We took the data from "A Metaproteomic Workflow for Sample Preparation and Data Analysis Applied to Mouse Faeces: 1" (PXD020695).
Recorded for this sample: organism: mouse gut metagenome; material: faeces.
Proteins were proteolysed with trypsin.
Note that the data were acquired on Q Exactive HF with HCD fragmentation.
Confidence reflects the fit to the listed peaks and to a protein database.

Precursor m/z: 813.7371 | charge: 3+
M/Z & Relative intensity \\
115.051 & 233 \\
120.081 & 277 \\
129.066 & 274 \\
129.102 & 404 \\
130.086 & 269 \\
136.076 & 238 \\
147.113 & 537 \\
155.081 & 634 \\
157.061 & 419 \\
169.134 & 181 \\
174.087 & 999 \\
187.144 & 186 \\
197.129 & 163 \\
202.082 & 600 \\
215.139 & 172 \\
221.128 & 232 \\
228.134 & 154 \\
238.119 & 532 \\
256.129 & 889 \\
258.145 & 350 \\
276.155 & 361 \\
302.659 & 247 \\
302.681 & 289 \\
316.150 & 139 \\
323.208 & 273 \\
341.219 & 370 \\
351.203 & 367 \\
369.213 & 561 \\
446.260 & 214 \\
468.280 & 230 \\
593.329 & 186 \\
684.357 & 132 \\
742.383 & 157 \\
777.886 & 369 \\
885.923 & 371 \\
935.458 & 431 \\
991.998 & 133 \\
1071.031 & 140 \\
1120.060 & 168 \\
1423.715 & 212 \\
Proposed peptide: no peptide assigned